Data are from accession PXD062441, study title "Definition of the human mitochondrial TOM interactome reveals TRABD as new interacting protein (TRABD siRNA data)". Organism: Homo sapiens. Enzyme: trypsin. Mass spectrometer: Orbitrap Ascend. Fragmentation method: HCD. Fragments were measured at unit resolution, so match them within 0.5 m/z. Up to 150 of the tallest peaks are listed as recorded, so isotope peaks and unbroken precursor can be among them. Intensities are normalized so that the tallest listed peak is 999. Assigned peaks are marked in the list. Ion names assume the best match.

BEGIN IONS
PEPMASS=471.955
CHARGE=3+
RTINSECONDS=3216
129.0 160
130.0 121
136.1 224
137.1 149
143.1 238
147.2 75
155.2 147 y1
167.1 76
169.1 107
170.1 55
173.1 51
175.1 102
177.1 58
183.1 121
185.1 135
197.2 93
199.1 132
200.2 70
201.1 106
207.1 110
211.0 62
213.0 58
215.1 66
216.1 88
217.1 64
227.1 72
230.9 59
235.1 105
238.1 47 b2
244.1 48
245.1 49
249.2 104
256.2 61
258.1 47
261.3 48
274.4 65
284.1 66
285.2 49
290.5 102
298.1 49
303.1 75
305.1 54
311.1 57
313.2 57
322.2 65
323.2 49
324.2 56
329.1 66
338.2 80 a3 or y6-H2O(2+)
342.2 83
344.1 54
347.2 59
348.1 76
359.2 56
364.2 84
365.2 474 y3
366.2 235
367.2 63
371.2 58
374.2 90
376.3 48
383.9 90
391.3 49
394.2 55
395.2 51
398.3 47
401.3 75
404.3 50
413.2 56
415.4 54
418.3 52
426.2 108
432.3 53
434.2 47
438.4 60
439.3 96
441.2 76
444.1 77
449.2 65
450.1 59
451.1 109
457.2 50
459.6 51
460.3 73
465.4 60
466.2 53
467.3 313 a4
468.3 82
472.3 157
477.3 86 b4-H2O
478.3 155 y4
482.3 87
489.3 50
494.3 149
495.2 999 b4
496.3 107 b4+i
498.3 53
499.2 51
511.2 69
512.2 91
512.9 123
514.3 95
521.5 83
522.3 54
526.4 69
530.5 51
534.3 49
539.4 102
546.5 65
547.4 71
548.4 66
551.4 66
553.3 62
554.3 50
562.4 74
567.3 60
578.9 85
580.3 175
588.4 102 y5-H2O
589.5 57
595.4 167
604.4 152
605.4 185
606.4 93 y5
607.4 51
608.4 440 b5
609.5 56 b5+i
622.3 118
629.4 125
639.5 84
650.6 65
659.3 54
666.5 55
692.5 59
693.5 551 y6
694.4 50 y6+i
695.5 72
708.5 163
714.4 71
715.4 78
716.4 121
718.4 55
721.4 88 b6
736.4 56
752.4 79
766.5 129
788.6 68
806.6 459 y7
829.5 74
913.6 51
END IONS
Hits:
1. R[Label:13C(6)15N(4)]AQEILSQLPIK[Label:13C(6)15N(2)] - 0.99
Intensity explained: 28%
Cleavages seen: 8 of 11
Organism: Homo sapiens
Precursor neutral mass: 1412.843 Da
Residues whose order the peaks leave open: R1-A2, Q3-E4, P10-I11